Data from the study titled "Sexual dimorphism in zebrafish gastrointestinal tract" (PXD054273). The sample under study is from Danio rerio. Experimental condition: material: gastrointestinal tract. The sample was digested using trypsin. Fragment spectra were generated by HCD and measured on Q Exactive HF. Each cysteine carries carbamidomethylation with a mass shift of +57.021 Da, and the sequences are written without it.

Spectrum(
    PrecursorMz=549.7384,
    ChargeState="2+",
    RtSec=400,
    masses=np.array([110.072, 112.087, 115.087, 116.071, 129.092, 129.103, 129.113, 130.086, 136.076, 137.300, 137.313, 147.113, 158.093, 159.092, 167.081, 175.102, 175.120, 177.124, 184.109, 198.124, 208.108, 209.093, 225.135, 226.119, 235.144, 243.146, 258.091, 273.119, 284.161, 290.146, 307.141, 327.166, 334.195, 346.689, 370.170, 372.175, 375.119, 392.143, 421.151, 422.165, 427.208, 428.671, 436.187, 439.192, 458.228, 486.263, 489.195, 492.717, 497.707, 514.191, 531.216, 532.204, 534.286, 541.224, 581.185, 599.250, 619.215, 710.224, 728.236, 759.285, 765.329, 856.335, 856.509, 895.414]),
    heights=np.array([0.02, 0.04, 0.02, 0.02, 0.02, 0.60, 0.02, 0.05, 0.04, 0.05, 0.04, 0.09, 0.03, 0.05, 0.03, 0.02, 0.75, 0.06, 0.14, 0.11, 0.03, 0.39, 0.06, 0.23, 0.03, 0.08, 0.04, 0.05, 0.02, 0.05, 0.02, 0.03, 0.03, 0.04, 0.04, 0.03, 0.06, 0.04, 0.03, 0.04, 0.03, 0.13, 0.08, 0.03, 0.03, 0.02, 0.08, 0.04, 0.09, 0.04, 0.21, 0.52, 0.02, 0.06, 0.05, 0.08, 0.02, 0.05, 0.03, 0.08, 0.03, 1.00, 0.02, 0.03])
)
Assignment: NKPCYCEK (prob. 0.99)
PTMs: only the fixed ones
Molecular formula: C45H71N13O15S2
Precursor mass error: -1.0 ppm
Share of listed intensity explained: 43%
Bonds covered: 6 of 7
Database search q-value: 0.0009
Interpreted peaks: 856.335 (y6) | 129.103 (y1-H2O) | 226.119 (b2-NH3) | 428.671 (y6²⁺) | 147.113 (y1) | 599.250 (y4) | 436.187 (y3) | 243.146 (b2) | 759.285 (y5) | 225.135 (b2-H2O) | 541.224 (parent-NH3²⁺) | 130.086 (y1-NH3) | 710.224 (int. PCYCE) | 581.185 (int. PCYC) | 492.717 (y7²⁺) | 136.076 (Y immonium)